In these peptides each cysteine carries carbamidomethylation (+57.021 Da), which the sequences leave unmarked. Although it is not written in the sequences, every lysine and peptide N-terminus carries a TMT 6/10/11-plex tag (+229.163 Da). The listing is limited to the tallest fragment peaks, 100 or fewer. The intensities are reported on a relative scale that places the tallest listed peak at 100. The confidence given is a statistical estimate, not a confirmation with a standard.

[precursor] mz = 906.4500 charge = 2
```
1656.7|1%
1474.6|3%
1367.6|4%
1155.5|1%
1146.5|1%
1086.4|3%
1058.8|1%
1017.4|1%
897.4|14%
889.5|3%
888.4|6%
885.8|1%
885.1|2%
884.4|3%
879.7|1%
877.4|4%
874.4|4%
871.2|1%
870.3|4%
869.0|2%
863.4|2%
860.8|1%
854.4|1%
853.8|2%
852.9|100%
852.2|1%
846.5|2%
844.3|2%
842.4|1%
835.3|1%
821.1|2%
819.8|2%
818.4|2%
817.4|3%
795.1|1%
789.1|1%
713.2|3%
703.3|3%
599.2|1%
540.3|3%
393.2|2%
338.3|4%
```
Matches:
1) NALANPLYCP[Oxidation]DYR (40%)
Fragment assignments:
y2	338.3
b5	713.2
p-H2O++	897.4
b8	1086.4
b11	1474.6

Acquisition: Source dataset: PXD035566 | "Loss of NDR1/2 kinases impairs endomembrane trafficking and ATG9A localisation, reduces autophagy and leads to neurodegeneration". The sample under study is from Mus musculus. Sample details: strain: C57BL/6J background; material: hippocampus; time: postnatal day 20; extract: total proteome (phospho-enrichment flow-through), high-pH reversed-phase fraction; tmt mix: 5 control and 5 Ndr1/2 double knockout hippocampi; fraction: high-pH fraction 4. The enzyme used for digestion was trypsin. MS2 spectra: CID, acquired on Orbitrap Eclipse. Expect fragment mass errors of up to 0.5 m/z.